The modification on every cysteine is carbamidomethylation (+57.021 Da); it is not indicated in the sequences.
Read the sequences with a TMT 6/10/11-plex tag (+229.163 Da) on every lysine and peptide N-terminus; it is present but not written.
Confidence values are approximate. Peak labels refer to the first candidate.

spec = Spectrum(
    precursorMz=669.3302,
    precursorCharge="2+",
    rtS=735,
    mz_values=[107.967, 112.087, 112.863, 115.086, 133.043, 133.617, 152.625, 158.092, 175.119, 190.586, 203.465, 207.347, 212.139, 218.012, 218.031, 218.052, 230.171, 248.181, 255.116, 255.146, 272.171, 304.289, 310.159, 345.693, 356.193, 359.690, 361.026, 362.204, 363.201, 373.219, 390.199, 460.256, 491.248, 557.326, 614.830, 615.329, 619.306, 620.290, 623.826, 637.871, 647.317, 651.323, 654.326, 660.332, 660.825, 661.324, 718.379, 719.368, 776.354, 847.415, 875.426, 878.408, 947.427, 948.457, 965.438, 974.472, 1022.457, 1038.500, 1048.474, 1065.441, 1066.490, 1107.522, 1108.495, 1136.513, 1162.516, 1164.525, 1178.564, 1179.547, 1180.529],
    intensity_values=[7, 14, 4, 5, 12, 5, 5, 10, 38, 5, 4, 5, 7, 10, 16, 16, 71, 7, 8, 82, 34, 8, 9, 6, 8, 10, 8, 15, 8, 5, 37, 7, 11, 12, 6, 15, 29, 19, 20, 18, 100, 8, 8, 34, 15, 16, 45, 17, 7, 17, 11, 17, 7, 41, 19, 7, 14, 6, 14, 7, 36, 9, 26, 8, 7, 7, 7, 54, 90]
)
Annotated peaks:
ion	m/z
y1 +R	175.12
y2 +P	272.17
y3 +T	373.22
y4 +S	460.26
y5 +C	620.29
y7 +QV	847.42
y8 +T	948.46
b1 +C	390.20
b2 +T	491.25
b3 +Q	619.31
b4 +V	718.38
b5 +C	878.41
b6 +S	965.44
b7 +T	1066.49
y1-NH3	158.09
y2-NH3	255.15
y3-NH3	356.19
b6-H2O	947.43
b7-H2O	1048.47
a1	362.20
precursor-H2O^2	660.33
precursor-NH3^2	660.83
R-NH3 immonium	112.09
C(cam) immonium	133.04
intact tag	230.17
precursor-NH3^2 isotope	661.32
Peptide: CTQVCSTPR 0.99
Mods: only the fixed ones
Calculated mass: 1336.6430 Da
Matched intensity: 51%
Source protein: Kinectin 1 (Ktn1, A0A8I6A4W2)
Position in protein: 894-902
Observed mass: 1336.646 Da
Order taken from the database: none

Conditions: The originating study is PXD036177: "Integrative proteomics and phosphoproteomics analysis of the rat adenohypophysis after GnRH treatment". Species: Rattus norvegicus. Experimental condition: material: adenohypophysis; multiplexed conditions: negative control and GnRH (gonadorelin) treated. The proteins underwent trypsin digestion. Spectra were acquired by HCD fragmentation; the instrument was Q Exactive HF.